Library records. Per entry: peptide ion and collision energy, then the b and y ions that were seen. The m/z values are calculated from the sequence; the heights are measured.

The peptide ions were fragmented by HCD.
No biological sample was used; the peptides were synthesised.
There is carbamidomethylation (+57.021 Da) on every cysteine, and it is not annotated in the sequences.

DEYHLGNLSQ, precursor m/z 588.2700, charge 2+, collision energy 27
147.076 100.00 y1
234.108 77.98 y2
245.077 9.00 b2
347.193 6.00 y3
415.177 2.00 b7²⁺
471.719 6.00 b8²⁺
515.235 9.00 b9²⁺
545.199 15.00 b4
631.341 2.00 y6
658.283 18.01 b5
715.305 8.00 b6
768.400 5.00 y7
829.348 39.99 b7
931.463 5.00 y8
942.432 62.99 b8
1029.464 41.99 b9

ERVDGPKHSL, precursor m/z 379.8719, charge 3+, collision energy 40
110.071 100.00 Imm-H
132.102 26.00 y1
219.134 11.00 y2
286.151 32.01 b2
291.174 3.00 y5²⁺
319.685 3.00 y6²⁺
356.193 12.00 y3
385.219 5.00 b3
484.288 3.00 y4
500.246 66.02 b4
557.268 23.00 b5
581.341 1.00 y5
654.321 4.00 b6
782.416 15.00 b7

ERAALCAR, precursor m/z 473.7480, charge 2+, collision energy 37
175.119 100.00 y1
246.156 17.00 y2
286.151 25.00 b2
406.187 32.01 y3
409.227 68.02 y7²⁺
519.271 33.01 y4
541.309 31.01 b5
590.308 60.99 y5
661.345 85.01 y6
701.340 22.00 b6
772.377 14.00 b7

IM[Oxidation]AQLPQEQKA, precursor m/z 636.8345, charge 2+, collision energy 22
218.150 15.62 y2
261.127 40.62 b2
332.164 15.62 b3
346.208 9.38 y3
460.222 34.38 b4
475.251 9.38 y4
573.307 62.50 b5
580.292 21.88 y10²⁺
592.311 3.12 b10²⁺
700.362 100.00 y6
798.418 6.25 b7
813.446 28.12 y7
927.460 9.38 b8
941.505 18.75 y8
1012.542 87.50 y9
1055.519 12.50 b9

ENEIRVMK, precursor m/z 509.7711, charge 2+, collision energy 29
147.113 100.00 y1
244.093 33.01 b2
278.153 42.99 y2
321.664 2.00 b5²⁺
323.707 13.00 y5²⁺
371.198 8.00 b6²⁺
373.135 18.99 b3
377.222 14.00 y3
388.228 14.00 y6²⁺
445.250 58.01 y7²⁺
533.323 60.01 y4
642.321 20.00 b5
646.407 66.02 y5
741.389 40.99 b6
775.449 81.98 y6
872.429 71.00 b7
889.492 21.00 y7

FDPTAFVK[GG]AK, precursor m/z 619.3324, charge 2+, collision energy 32
147.113 4.00 y1
218.150 7.00 y2
263.103 17.00 b2
439.758 1.00 y7²⁺
460.288 26.00 y3
488.285 100.00 y8²⁺
532.240 5.00 b5
545.798 1.00 y9²⁺
559.356 25.00 y4
679.309 2.00 b6
706.425 46.00 y5
777.462 66.02 y6
878.509 49.00 y7
975.562 40.99 y8
1090.589 4.00 y9

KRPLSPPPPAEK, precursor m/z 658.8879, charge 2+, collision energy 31
147.113 50.00 y1
276.155 46.14 y2
285.203 76.90 b2
340.216 23.07 b6²⁺
388.742 92.29 b7²⁺
437.269 100.00 b8²⁺
444.245 34.62 y4
485.795 38.45 b9²⁺
495.340 15.38 b4
521.314 50.00 b10²⁺
541.298 65.38 y5
582.372 53.86 b5
585.835 92.29 b11²⁺
594.840 38.45 y11²⁺
638.351 46.14 y6
679.425 23.07 b6
735.404 84.62 y7
776.478 46.14 b7
873.531 26.93 b8
1032.572 88.48 y10
1041.620 57.71 b10
1170.663 73.10 b11
1188.674 19.23 y11

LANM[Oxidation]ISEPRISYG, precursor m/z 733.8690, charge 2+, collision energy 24
185.128 10.00 b2
239.103 12.00 y2
299.171 21.00 b3
326.135 6.00 y3
439.219 2.00 y4
446.207 47.00 b4
514.763 2.00 b9²⁺
559.291 29.00 b5
571.305 5.00 b10²⁺
584.787 4.00 y10²⁺
595.320 5.00 y5
614.821 13.00 b11²⁺
641.808 45.00 y11²⁺
646.323 6.00 b6
677.327 8.00 y12²⁺
692.373 100.00 y6
696.353 8.00 b12²⁺
775.365 15.00 b7
821.415 22.00 y7
908.447 100.00 y8
1021.531 34.01 y9
1028.519 2.00 b9
1141.603 4.00 b10
1168.567 9.00 y10
1228.635 4.00 b11
1282.610 5.00 y11
1353.647 2.00 y12

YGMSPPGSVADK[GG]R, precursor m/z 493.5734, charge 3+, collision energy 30
175.119 10.00 y1
221.092 14.00 b2
302.164 6.00 y4²⁺
352.133 4.00 b3
417.257 29.00 y2
439.165 7.00 b4
472.251 15.00 y8²⁺
520.778 100.00 y9²⁺
532.284 23.00 y3
536.217 7.00 b5
564.294 10.00 y10²⁺
603.321 58.98 y4
690.292 8.00 b7
702.389 14.00 y5
777.324 15.00 b8
789.421 8.00 y6
846.443 18.99 y7
876.392 3.00 b9
943.496 30.00 y8
1040.548 3.00 y9

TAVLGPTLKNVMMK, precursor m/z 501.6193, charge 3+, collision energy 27
147.113 9.00 y1
173.092 40.99 b2
272.160 14.00 b3
278.153 6.00 y2
409.194 2.00 y3
531.296 16.00 y9²⁺
559.807 72.02 y10²⁺
616.349 89.99 y11²⁺
665.883 100.00 y12²⁺
701.401 17.00 y13²⁺
750.400 5.00 y6
863.484 4.00 y7
964.532 1.00 y8
1061.585 3.00 y9
1118.606 7.00 y10

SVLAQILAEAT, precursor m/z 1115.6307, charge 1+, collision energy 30
120.066 3.00 y1
187.108 36.01 b2
300.192 100.00 b3
371.229 77.98 b4
499.287 71.00 b5
612.372 64.99 b6
725.456 14.00 b7
796.493 7.00 b8
925.535 5.00 b9
996.572 24.00 b10